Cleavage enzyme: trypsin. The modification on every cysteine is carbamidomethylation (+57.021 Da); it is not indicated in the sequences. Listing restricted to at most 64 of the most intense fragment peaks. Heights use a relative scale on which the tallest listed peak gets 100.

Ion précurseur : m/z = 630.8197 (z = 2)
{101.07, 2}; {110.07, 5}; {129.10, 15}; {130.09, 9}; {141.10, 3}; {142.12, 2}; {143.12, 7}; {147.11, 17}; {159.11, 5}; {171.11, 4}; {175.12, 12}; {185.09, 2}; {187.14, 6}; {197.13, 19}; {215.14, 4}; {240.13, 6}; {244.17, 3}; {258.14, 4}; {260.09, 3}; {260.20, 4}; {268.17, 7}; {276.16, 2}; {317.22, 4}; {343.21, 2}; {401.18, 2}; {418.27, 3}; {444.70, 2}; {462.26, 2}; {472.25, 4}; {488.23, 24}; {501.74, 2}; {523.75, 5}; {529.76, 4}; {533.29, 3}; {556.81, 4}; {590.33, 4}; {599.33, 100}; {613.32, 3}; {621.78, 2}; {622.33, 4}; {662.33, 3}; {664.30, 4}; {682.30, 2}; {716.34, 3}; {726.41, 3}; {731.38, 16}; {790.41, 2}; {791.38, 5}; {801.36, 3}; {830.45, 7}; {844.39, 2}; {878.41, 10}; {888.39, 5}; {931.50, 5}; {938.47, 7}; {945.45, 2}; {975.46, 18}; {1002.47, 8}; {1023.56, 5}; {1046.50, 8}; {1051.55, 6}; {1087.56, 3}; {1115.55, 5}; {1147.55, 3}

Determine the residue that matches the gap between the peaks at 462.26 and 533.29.
Taking the difference yields 71.03, in agreement with alanine (A), residue mass 71.04.

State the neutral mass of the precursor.
The expression (m/z − 1.00728) × 2 evaluates to 1259.625 Da.

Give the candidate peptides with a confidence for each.
1. LTAPSEEASVEK, confident, 99%

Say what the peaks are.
{"y(9)^2+": 488.23, "b(2)-H2O": 197.13, "y(9)": 975.46, "y(1)": 147.11, "y(1)-H2O": 129.10, "y(8)": 878.41, "y(1)-NH3": 130.09, "y(10)": 1046.50, "b(3)-H2O": 268.17, "a(2)": 187.14, "y(7)": 791.38, "y(10)^2+": 523.75, "y(2)-H2O": 258.14, "b(2)": 215.14, "y(5)": 533.29, "y(6)": 662.33, "y(11)": 1147.55, "y(4)": 462.26, "y(2)": 276.16}

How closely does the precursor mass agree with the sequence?
Calculation gives m/z 630.8195, hence an error of +0.3 ppm.